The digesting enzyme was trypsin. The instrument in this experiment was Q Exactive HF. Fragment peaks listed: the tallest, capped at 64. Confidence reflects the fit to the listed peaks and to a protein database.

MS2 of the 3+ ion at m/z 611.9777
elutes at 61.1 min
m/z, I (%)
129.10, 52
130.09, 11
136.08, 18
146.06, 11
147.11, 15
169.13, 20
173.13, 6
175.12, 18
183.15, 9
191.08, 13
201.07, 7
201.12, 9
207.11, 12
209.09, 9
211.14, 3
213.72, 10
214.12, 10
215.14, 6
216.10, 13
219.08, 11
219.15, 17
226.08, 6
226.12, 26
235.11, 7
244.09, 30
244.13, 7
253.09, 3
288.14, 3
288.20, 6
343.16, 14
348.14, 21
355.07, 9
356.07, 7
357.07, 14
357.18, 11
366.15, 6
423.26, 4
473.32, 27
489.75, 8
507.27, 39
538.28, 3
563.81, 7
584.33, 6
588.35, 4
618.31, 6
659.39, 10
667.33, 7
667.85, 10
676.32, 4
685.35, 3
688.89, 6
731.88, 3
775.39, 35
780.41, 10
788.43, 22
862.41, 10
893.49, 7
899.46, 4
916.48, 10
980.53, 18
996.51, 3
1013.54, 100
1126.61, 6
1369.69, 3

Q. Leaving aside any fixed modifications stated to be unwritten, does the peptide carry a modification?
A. The answer is no.

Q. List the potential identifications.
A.
1. MSFVNELPQEADGKLR (very high)

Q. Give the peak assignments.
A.
y1	175.12
a2	191.08
b2-H2O	201.07
b2	219.08
internal-ADG	244.09
y2	288.20
internal-VNE	343.16
b3-H2O	348.14
internal-NEL	357.18
b3	366.15
y4	473.32
y9^2	507.27
y10^2	563.81
y5	588.35
y12^2	685.35
y7	788.43
y8-NH3	899.46
y8	916.48
y9-NH3	996.51
y9	1013.54
y10	1126.61

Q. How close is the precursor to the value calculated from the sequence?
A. theoretical_mz=611.9770; error=+1.2 ppm.

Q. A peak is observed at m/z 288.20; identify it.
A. m/z 288.20 is identified as y2, representing the last 2 residues (LR), charge 1+.

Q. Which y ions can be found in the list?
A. y1, y2, y4, y5, y7, y8, y9, y10 and y12.